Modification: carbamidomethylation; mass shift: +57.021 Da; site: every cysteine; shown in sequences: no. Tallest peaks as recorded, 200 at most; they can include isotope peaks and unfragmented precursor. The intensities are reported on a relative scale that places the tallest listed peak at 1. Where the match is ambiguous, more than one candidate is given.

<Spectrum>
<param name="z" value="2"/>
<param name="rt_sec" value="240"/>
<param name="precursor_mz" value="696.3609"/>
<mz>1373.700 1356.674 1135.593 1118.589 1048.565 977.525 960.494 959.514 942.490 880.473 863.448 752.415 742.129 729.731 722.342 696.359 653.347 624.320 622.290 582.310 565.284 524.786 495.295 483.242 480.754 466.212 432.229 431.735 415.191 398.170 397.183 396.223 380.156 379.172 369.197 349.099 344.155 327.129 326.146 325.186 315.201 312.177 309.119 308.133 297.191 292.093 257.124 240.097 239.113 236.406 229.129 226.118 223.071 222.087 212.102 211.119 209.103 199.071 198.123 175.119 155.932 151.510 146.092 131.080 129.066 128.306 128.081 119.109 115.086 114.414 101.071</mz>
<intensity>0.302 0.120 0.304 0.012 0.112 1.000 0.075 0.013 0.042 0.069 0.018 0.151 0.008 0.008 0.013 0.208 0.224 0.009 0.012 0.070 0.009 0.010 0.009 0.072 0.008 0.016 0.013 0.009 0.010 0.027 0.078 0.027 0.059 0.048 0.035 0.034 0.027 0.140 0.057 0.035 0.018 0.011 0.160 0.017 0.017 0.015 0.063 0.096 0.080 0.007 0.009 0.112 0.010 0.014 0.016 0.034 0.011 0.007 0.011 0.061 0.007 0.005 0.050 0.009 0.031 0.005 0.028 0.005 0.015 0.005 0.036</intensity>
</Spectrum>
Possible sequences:
  QQSAPQVAVNGHR	0.99
PTMs: none
Molecular formula: C57H94N22O19
Precursor mass error: +0.5 ppm
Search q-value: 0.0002
Precursor neutral mass: 1390.707 Da
Fragment annotation:
101.07 a1
175.12 y1
198.12 int. PQ-CO
226.12 int. PQ
229.13 a2
239.11 b2-H2O
240.10 b2-NH3
257.12 b2
312.18 y2
325.19 int. PQV
326.15 b3-H2O
327.13 b3-NH3
344.16 b3
369.20 y3
396.22 int. APQV
397.18 b4-H2O
398.17 b4-NH3
415.19 b4
432.23 y8-NH3(2+)
466.21 y4-NH3
480.75 y9-NH3(2+)
483.24 y4
495.30 int. PQVAV
524.79 y10(2+)
565.28 y5-NH3
582.31 y5
622.29 b6-H2O
653.35 y6
696.36 prec(2+)
722.34 b7-NH3
752.42 y7
863.45 y8-NH3
880.47 y8
960.49 y9-NH3
977.53 y9
1048.57 y10
1135.59 y11

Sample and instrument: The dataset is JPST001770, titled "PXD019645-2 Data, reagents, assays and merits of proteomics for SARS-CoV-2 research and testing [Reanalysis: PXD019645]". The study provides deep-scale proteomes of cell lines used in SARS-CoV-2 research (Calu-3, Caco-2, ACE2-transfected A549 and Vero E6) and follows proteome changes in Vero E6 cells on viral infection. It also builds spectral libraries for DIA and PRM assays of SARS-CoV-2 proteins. Cleaved with trypsin. Measured on Orbitrap Fusion Lumos.